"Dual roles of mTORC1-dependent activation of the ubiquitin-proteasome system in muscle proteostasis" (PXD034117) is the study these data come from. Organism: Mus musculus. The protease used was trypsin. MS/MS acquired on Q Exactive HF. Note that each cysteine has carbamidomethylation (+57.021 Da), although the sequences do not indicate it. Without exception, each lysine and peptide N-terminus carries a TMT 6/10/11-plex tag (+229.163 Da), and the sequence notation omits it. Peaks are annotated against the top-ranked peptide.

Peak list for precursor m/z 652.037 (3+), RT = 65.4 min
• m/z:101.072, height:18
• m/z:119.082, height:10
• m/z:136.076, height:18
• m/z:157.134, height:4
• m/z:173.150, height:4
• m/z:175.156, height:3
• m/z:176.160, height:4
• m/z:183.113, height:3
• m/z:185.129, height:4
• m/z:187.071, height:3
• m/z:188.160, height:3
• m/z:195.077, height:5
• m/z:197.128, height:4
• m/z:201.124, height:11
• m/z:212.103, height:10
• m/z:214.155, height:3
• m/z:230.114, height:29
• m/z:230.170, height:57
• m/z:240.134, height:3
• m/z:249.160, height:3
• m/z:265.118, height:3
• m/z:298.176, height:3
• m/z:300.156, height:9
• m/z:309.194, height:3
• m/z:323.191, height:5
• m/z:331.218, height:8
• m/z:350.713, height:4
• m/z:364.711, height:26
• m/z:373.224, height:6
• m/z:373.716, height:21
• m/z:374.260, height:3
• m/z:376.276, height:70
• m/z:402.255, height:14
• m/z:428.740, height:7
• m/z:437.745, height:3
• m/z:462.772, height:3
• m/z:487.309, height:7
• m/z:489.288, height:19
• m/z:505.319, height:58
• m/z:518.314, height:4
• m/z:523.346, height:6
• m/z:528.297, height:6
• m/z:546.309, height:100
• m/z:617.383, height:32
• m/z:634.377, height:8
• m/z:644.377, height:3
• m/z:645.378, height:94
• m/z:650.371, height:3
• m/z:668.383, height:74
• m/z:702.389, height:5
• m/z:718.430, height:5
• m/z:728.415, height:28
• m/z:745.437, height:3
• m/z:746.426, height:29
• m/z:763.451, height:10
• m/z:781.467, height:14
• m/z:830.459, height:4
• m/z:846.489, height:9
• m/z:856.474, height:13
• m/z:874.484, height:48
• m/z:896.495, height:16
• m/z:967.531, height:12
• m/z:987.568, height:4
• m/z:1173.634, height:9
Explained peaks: y1 (376.276), y2 (505.319), y3 (668.383), y4 (781.467), y5 (896.495), y6 (967.531), b1 (331.218), b2 (402.255), b3 (489.288), b4 (546.309), b5 (645.378), b6 (746.426), b7 (874.484), b8 (987.568), b10 (1173.634), y2-18 (487.309), y3-18 (650.371), y4-18 (763.451), b4-18 (528.297), b6-18 (728.415), b7-18 (856.474), a2 (374.260), a4 (518.314), a5 (617.383), a6 (718.430), a7 (846.489), internal LA-28 (157.134), internal VT-18 (183.113), internal LA (185.129), internal AD (187.071), internal VT (201.124), internal TQ-18 (212.103), internal TQ (230.114), internal LAD (300.156), Imm-Q (101.072), Imm-Y (136.076), intact tag (230.170)
Peptide candidates:
  TASGVTQLADIYEK [99%]
Elemental formula: C81[13C]8H146N18[15N]2O28
Monoisotopic mass: 1953.0825 Da
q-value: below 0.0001
From protein: Voltage-dependent calcium channel subunit alpha-2/delta-1 (Cacna2d1, O08532)
Protein positions: 50-63
Taxon: Mus musculus
Neutral mass: 1953.089 Da
Stretches of unproven order: none